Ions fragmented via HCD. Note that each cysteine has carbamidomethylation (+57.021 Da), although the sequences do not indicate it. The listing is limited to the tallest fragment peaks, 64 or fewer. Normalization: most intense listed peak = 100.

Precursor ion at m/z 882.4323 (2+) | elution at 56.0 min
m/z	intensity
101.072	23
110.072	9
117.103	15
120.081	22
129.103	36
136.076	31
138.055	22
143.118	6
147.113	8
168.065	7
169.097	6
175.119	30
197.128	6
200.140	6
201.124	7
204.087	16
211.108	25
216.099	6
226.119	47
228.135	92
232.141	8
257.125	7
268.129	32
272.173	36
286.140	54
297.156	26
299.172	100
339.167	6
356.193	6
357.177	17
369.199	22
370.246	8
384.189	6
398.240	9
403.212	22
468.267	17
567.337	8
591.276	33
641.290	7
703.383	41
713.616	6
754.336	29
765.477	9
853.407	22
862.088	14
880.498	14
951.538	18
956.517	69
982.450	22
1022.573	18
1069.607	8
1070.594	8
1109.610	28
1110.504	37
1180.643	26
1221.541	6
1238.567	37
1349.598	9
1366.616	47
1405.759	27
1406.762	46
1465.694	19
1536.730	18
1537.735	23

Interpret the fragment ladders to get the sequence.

Given a precursor m/z of 882.4323 and a charge of 2+, the neutral mass equals 1762.850 Da.

The y ions, taken from the C-terminus, build up from water plus a proton (19.018):
y1 175.119: +156.101 = R
y2 272.173: +97.054 = P
y3 403.212: +131.039 = M
y5 591.276: +188.064 = tentatively G + M, or S + T, order unknown
y6 754.336: +163.060 = Y
y7 853.407: +99.071 = V
y8 982.450: +129.043 = E
y9 1110.504: +128.054 = Q
y10 1238.567: +128.063 = Q
y11 1366.616: +128.049 = Q
y12 1465.694: +99.078 = V
y13 1536.730: +71.036 = A
What remains between the final y ion and the whole peptide (MH+)? 227.13 = tentatively A + R, or L/I + N, or Q + V, order unknown

Stepping through the b ions from the N-terminus, beginning from a proton (1.007):
b2 228.135: +227.128 = tentatively A + R, or L/I + N, or Q + V, order unknown
b3 299.172: +71.037 = A
b4 398.240: +99.068 = V

So far the sequence reads {227.128}AVQQQEVY{188.064}MPR, with masses in place of the unread parts.

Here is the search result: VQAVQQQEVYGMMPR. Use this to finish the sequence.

227.128 Da is VQ, whose residues add up to 227.127.
188.064 Da is GM, whose residues add up to 188.062.
Whole peptide: calculated 1762.849 Da, measured 1762.850.

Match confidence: 0.99
Peaks accounted for: 101.072: Q immonium; 136.076: Y immonium; 175.119: y1+; 200.140: a2+; 211.108: b2-NH3+; 228.135: b2+; 257.125: int. QQ; 272.173: y2+; 299.172: b3+; 339.167: int. QEV-H2O; 356.193: int. VQQ; 357.177: int. QEV; 370.246: a4+; 398.240: b4+; 403.212: y3+; 591.276: y5+; 754.336: y6+; 853.407: y7+; 982.450: y8+; 1110.504: y9+; 1221.541: y10-NH3+; 1238.567: y10+; 1349.598: y11-NH3+; 1366.616: y11+; 1465.694: y12+; 1536.730: y13+; 1537.735: y13+ M+1